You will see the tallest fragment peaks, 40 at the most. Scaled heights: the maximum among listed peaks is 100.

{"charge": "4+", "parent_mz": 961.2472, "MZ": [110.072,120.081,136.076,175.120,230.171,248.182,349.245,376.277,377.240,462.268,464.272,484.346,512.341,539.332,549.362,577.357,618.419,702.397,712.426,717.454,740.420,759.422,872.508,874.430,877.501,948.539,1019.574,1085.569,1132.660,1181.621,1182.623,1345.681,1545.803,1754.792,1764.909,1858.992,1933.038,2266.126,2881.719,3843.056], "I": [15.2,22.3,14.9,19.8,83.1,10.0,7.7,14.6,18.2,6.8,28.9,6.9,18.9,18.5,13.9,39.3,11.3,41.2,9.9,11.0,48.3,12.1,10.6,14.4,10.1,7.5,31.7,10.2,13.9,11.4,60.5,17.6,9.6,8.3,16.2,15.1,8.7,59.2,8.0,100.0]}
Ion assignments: 175.120 y1 +R, 539.332 y5, 702.397 y6 +Y, 1754.792 y15, 2266.126 y18 +PGK[TMT6plex], 618.419 b3 +FLK[TMT6plex], 877.501 b6 +SGD, 948.539 b7 +A, 1019.574 b8 +A, 1132.660 b9 +I, 512.341 internal PGK[TMT6plex], 120.081 imm(F), 136.076 imm(Y), 230.171 intact tag
Candidate peptides:
1) FLK[TMT6plex]SGDAAIVDMVPGK[TMT6plex]PMC[Carbamidomethyl]VESFSDYPPLGR | probable, 90%
Modifications: a TMT 6/10/11-plex tag on K3, a TMT 6/10/11-plex tag on K16 and carbamidomethylation on C19 | Theoretical neutral mass: 3840.9659 Da | Precursor error: -1.6 ppm | Matched intensity: 41% | Cleavages seen: 10 of 30 | Precursor neutral mass: 3840.960 Da | Stretches of unproven order: F1-K3, S4-D6, V10-V13, P14-K16, P17-D25, P27-G30

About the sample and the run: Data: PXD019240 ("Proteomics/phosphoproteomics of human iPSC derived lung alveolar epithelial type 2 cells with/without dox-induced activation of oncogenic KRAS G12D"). The sample under study is from Homo sapiens. Conditions of this sample: strain: iPSC line with NKX2-1 GFP and SFTPC tdTomato reporters; material: iPSC-derived alveolar epithelial type 2 cells; genotype: doxycycline-inducible KRAS G12D in AAVS1; extract: whole proteome; tmt mix: doxycycline vs vehicle. The digesting enzyme was trypsin. Acquisition was done on Q Exactive HF-X. Fragment m/z values are singly charged equivalents where a charge could be assigned, and as recorded otherwise.